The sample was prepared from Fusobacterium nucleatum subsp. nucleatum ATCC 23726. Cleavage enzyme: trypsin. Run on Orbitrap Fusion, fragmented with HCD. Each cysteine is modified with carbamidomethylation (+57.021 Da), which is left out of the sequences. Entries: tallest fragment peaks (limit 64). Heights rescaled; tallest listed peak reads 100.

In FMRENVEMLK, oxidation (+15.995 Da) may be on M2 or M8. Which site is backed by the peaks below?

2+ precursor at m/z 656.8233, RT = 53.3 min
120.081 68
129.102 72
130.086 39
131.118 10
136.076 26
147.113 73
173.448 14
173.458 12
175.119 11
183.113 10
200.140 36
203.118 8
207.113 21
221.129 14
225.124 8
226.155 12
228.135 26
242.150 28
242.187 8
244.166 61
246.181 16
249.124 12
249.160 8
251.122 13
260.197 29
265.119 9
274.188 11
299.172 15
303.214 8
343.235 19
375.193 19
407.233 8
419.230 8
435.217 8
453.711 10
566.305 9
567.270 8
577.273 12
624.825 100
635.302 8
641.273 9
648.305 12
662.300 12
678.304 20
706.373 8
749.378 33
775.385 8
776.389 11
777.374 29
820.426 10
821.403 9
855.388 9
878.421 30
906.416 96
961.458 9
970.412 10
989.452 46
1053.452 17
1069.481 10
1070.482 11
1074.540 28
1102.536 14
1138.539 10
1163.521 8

The fragment evidence, b5 at 678.304, b6 at 777.374 and b7 at 906.416, agrees with M8 but not with M2. The peptide is FMRENVEM[Oxidation]LK, with the modification on M8.

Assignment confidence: almost certain
Fragment assignments:
- F immonium, 120.081
- y1-H2O, 129.102
- y1-NH3, 130.086
- y1, 147.113
- y2-H2O, 242.187
- a2, 251.122
- y2, 260.197
- y3-CH4SO, 343.235
- y6^2, 375.193
- y3, 407.233
- b3, 435.217
- b7^2, 453.711
- parent-CH4SO^2, 624.825
- parent-NH3^2, 648.305
- b5, 678.304
- a6, 749.378
- b6, 777.374
- a7, 878.421
- b7, 906.416
- b8-CH4SO, 989.452
- b8, 1053.452
- b9-CH4SO, 1102.536